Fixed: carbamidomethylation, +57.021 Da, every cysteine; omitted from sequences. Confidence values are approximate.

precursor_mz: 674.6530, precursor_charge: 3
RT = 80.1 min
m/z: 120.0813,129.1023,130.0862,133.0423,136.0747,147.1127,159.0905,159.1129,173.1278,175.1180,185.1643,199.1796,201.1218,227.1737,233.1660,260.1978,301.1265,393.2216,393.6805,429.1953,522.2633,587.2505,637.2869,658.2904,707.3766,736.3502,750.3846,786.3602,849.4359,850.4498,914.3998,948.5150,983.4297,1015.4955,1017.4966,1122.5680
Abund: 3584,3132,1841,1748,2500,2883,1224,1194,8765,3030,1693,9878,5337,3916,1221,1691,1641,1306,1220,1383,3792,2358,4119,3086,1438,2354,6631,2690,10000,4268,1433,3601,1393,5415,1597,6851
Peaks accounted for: 175.12 = y1 +R | 393.22 = y3 +AF | 522.26 = y4 +E | 637.29 = y5 +D | 750.38 = y6 +L | 849.44 = y7 +V | 948.52 = y8 +V | 301.13 = b2 +YH | 429.20 = b4 +AG | 587.25 = b6 +SA | 658.29 = b7 +A | 786.36 = b8 +Q | 393.68 = b8²⁺ | 914.40 = b10 +AG | 120.08 = immonium F | 133.04 = immonium C(cam) | 136.07 = immonium Y
First choice: YHAGSAAQAGCVVLDEAFR (confident, 99%)
Mods: only the fixed ones; Monoisotopic mass: 2020.9425 Da; Mass error: -2.6 ppm; Intensity explained: 45%; Species: Rattus norvegicus; Precursor neutral mass: 2020.937 Da; Residues whose order the peaks leave open: Y1-H2, A3-G4, S5-A6, A9-G10, A17-F18

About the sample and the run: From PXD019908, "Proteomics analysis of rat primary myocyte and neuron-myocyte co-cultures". Sample organism: Rattus norvegicus. Cell lysates run briefly into SDS-PAGE, in-gel reduction, alkylation and trypsin digestion; nanoLC on 50 cm C18 column with 2 h gradient, Q Exactive label-free DDA. The peptides result from digestion with trypsin. The spectra were recorded on Q Exactive.